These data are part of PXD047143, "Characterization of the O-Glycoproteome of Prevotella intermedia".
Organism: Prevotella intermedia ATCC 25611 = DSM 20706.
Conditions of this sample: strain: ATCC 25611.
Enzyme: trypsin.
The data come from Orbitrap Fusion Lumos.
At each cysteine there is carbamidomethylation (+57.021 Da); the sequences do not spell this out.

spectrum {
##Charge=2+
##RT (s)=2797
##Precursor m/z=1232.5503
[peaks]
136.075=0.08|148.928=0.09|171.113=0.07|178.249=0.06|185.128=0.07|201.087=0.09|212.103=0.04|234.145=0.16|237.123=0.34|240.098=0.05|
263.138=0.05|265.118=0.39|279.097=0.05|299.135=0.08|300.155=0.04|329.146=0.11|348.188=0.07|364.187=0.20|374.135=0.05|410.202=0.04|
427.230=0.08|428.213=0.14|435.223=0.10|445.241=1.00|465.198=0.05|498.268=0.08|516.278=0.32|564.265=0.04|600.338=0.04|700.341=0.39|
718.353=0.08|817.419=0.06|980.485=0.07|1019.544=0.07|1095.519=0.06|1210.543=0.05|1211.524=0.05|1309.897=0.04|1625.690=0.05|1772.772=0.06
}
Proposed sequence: TYVAEQFDSNVDDYVW[Oxidation]APNSK, probable, 90%
Formula: C110H154N26O39
Calculated mass: 2463.0866 Da
Mass error: -0.2 ppm
Bonds covered: 14 of 20
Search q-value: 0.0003
Precursor neutral mass: 2463.086 Da
Order not shown by the fragments: T1-Y2, F7-V11, S20-K21
Fragment ions: y4 445.24, b2 265.12, y6-H2O 700.34, a2 237.12, y5 516.28, b3 364.19, y2 234.15, y4-NH3 428.21, int. AEQ 329.15, b4 435.22, int. AE 201.09, y5-H2O 498.27, int. PNS 299.14, immonium Y 136.08, y4-H2O 427.23, y6 718.35, int. VA 171.11, y8 980.49, y3 348.19, y7 817.42, y9 1095.52, y15 1772.77, y10 1210.54, int. YV 263.14, int. DY 279.10, int. VAE 300.16, int. PN 212.10, b5 564.27